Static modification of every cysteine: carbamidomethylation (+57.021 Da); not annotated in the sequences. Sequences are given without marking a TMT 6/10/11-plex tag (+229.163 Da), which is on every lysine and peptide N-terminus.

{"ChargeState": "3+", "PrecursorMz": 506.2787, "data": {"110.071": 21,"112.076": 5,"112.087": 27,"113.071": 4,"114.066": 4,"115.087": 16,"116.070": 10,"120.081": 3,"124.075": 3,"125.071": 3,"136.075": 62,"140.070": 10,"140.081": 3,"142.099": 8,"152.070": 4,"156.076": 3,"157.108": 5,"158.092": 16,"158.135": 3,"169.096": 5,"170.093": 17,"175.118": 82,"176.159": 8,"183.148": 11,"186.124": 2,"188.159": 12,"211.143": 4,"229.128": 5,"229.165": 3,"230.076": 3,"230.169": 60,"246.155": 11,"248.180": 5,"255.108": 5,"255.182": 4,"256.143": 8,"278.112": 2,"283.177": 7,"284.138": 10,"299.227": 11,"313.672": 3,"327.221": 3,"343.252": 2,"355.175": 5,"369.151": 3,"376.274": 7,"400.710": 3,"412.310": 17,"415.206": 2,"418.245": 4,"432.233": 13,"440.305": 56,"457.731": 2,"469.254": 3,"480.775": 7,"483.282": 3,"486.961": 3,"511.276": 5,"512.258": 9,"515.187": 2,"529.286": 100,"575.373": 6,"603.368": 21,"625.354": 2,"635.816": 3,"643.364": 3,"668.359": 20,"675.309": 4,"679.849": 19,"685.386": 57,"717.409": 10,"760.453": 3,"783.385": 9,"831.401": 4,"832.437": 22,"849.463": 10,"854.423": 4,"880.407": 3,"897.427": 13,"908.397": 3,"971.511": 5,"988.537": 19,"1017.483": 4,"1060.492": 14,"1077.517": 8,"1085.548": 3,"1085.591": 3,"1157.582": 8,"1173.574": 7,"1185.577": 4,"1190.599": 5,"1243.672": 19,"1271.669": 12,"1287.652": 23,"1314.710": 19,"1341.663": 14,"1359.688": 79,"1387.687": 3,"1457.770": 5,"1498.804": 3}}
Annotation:
m/z 175.118: y1+ +R
m/z 246.155: y2+ +A
m/z 432.233: y3+ +W
m/z 529.286: y4+ +P
m/z 685.386: y5+ +R
m/z 400.710: y6++ +D
m/z 457.731: y7++ +N
m/z 1077.517: y8+ +Y
m/z 1190.599: y9+ +L
m/z 327.221: b1+ +P
m/z 440.305: b2+ +L
m/z 603.368: b3+ +Y
m/z 717.409: b4+ +N
m/z 832.437: b5+ +D
m/z 988.537: b6+ +R
m/z 1085.591: b7+ +P
m/z 1271.669: b8+ +W
m/z 157.108: y1-H2O+
m/z 158.092: y1-NH3+
m/z 229.128: y2-NH3+
m/z 415.206: y3-NH3+
m/z 511.276: y4-H2O+
m/z 512.258: y4-NH3+
m/z 668.359: y5-NH3+
m/z 783.385: y6-NH3+
m/z 897.427: y7-NH3+
m/z 1060.492: y8-NH3+
m/z 1173.574: y9-NH3+
m/z 971.511: b6-NH3+
m/z 299.227: a1+
m/z 412.310: a2+
m/z 575.373: a3+
m/z 1243.672: a8+
m/z 230.076: int. ND
m/z 256.143: int. PW-CO
m/z 278.112: int. YN
m/z 284.138: int. PW
m/z 355.175: int. PWA
m/z 112.087: immonium R-NH3
m/z 136.075: immonium Y
m/z 230.169: cleaved tag
Sequence: PLYNDRPWAR [99%]
Elemental formula: C67[13C]4H106N19[15N]O17 | Precursor error: -0.4 ppm | Intensity explained: 63% | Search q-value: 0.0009 | Protein's organism: Nematostella vectensis | Residues the ladder does not order: none

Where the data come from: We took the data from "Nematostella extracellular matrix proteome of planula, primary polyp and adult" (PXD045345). The analysed material came from Nematostella vectensis. Recorded for this sample: material: decellularized mesoglea (extracellular matrix). Peptides were produced with trypsin as the protease. Spectra were acquired on Q Exactive.